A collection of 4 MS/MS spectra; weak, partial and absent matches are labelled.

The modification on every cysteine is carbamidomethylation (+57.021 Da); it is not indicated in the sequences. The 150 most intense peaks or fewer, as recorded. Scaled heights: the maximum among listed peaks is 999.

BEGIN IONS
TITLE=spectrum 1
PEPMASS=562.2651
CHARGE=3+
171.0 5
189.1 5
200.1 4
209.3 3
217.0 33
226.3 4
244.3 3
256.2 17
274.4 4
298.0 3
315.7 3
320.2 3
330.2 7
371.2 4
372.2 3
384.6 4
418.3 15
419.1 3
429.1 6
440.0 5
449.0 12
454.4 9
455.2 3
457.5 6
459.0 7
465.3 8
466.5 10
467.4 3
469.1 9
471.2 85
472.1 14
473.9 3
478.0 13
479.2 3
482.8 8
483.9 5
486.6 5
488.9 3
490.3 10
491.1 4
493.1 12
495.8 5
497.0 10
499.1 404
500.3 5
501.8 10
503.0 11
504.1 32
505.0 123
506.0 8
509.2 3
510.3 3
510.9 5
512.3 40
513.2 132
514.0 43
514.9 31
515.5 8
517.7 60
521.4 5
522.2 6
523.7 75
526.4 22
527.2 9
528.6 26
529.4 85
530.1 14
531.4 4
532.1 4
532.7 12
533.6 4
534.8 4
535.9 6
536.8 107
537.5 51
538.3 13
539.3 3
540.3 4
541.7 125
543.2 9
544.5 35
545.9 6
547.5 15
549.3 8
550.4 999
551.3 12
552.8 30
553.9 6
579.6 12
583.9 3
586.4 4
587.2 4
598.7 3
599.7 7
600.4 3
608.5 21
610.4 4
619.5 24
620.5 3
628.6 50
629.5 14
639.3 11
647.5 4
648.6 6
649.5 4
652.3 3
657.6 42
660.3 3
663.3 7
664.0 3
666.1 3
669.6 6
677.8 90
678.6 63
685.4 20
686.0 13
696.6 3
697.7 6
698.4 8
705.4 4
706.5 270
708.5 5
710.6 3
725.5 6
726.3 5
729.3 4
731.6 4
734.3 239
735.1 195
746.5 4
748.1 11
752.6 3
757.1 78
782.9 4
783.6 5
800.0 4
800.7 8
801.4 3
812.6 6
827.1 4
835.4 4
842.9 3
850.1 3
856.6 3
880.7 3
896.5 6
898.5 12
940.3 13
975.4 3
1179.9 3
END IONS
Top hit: ATTPVGRS(ph)PVTS(ph)PVR
Match confidence: high
Molecular formula: C65H115N21O27P2
Identified fragments: y10++ (608.5), y12+++ (471.2), y13++ (757.1), y13+++ (505.0), b10++ (523.7), y13-H2O+++ or a6 (499.1), b13++ or y12++ (706.5)

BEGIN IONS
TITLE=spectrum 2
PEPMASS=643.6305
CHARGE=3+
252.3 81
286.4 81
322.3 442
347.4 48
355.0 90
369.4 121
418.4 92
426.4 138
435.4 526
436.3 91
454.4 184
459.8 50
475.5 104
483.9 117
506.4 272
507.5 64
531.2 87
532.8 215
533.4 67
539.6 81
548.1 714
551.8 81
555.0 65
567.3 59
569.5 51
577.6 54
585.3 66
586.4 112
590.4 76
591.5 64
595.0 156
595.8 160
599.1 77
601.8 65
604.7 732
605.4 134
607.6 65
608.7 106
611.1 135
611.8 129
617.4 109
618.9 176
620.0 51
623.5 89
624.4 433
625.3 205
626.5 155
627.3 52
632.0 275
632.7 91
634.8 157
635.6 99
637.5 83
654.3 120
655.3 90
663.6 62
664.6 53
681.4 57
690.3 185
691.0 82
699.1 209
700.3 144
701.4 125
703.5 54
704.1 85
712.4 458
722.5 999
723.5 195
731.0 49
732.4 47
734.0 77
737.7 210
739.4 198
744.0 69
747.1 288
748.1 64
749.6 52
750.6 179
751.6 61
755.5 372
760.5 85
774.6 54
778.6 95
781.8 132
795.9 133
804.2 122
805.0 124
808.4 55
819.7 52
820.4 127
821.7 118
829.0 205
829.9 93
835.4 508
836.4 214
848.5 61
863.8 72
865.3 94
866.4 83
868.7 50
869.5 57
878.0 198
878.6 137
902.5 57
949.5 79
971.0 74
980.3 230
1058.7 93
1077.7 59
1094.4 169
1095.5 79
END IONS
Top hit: RES(ph)VGILNDDDEALFR
Match confidence: very high
Molecular formula: C78H126N23O32P
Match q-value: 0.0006
Identified fragments: y2 (322.3), y3 (435.4), y4 (506.4), y6 (750.6), y9++ (548.1), y10++ (604.7), b6 (722.5), b7 (835.4), b8 (949.5), b8++ (475.5), b9++ (532.8), b10++ (590.4), b12++ (712.4), y7-NH3 (848.5), b4-H3PO4 (454.4), b6-H3PO4 (624.4), b7-H3PO4++ (369.4), b8-H3PO4++ (426.4), b9-H3PO4++ (483.9), b11-H3PO4++ (599.1), b12-H3PO4++ (663.6), b13-H3PO4++ (699.1), b14-H3PO4++ (755.5), b15-H3PO4++ (829.0), b7++ or y3-NH3 (418.4), b15++ or y15-H2O++ (878.0), precursor-H3PO4+++ (611.1), y3 13C (436.3), y4 13C (507.5), b6-H3PO4 13C (625.3), b6 13C (723.5), y6 13C (751.6), b7 13C (836.4)

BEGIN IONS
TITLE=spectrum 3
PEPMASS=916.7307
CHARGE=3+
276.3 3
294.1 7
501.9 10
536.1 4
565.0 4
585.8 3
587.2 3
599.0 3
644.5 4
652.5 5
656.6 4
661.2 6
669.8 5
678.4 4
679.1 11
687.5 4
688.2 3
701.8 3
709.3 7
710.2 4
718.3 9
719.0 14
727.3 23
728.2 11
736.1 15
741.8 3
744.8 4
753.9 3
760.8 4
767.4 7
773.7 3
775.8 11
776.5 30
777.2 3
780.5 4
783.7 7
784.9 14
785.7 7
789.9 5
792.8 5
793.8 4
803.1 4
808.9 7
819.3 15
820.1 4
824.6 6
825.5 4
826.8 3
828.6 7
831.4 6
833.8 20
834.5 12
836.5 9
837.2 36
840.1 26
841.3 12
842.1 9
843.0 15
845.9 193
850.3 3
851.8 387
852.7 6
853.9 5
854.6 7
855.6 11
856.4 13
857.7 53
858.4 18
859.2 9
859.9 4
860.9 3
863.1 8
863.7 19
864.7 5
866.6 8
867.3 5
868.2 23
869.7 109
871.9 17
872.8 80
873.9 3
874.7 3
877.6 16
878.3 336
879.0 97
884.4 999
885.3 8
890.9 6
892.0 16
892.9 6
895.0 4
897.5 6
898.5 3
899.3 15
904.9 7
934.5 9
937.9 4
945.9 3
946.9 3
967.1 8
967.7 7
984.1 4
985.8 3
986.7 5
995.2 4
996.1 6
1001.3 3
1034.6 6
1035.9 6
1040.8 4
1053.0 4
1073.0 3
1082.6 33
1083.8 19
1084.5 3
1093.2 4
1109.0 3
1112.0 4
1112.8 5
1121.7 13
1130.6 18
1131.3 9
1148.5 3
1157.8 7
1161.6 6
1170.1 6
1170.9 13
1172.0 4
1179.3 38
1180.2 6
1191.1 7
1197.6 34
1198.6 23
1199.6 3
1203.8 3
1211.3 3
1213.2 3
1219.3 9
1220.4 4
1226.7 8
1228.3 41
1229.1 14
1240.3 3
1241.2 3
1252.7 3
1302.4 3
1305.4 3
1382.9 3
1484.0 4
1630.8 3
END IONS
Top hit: LRGQQSIAIDDS(ph)NTS(ph)GHENRDFK
Match confidence: low
Other candidates: LRGQQSIAIDDS(ph)NT(ph)SGHENRDFK, very low; LRGQQSIAIDDSNT(ph)S(ph)GHENRDFK, very low
Too few site-determining ions to place the modification firmly.
Identified fragments (best match): y12++ (776.5), y13++ (833.8), y22+++ (879.0), b10 (1082.6), b11 (1197.6), b21++ (1228.3), b22+++ (868.2), y12-H3PO4++ (727.3), b21-H3PO4++ (1179.3), precursor-H3PO4+++ (884.4), b11 13C (1198.6)

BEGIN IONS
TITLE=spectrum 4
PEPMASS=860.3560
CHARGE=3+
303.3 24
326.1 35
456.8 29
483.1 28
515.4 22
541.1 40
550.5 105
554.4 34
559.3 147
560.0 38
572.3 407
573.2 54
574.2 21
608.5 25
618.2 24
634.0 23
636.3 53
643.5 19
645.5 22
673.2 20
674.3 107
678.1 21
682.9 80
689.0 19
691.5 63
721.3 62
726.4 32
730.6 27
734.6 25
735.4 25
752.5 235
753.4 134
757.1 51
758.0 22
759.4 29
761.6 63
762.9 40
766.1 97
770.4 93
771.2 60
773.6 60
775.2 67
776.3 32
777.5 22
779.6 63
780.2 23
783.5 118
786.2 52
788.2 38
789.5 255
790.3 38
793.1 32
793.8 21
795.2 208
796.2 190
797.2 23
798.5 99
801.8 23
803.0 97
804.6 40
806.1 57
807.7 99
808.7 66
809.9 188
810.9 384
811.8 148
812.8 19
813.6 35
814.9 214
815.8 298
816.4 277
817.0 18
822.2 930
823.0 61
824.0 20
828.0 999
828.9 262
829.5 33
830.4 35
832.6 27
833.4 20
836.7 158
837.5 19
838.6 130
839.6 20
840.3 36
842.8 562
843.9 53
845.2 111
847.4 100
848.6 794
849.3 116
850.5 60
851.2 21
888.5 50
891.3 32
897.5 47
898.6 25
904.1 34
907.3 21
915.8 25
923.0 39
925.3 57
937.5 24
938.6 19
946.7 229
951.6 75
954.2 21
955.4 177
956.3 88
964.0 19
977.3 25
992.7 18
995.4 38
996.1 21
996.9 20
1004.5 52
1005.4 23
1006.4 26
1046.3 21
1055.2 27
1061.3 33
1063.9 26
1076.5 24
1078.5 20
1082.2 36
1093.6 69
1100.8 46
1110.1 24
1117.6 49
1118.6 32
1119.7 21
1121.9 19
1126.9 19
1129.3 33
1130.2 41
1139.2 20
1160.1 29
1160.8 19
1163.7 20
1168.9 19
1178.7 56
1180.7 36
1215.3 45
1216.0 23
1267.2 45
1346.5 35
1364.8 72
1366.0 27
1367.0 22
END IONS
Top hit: HSHHHHS(ph)SSTPSSAATPT(ph)PTAGAR
Match confidence: low
Other candidates: HSHHHHSS(ph)STPSSAATPT(ph)PTAGAR, low; HS(ph)HHHHSSSTPSSAATPT(ph)PTAGAR, very low
Too few site-determining ions to place the modification firmly.
Identified fragments (best match): y3 (303.3), y6 (572.3), y11 (1093.6), y12 (1180.7), y14++ (682.9), b5 (636.3), y8-H3PO4 (752.5), b10-H3PO4++ (559.3), b14-H2O++ (770.4), b15-H3PO4++ (766.1), b16-H3PO4++ (816.4), b18-H3PO4++ (955.4), b15++ or y23+++ (814.9), precursor-H3PO4+++ (828.0), y6 13C (573.2)

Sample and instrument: In terms of species, the sample is from Arabidopsis thaliana. Phosphoproteome analysis of Arabidopsis guard cell protoplasts from wild type and phot1-5 phot2-1 mutant, kept under red light with or without a blue light pulse. The aim is to find which H+-ATPase sites are phosphorylated in response to blue light in a phototropin-dependent way. Guard cell protoplasts, TCA precipitation, urea lysis, reduction/alkylation, Lys-C/trypsin digestion, HAMMOC titania phosphopeptide enrichment, nanoLC C18 (80 min gradient), LTQ-Orbitrap DDA. Digestion was done with trypsin. Mass spectrometer: LTQ Orbitrap. Fragment masses are of low resolution, good to about 0.5 m/z.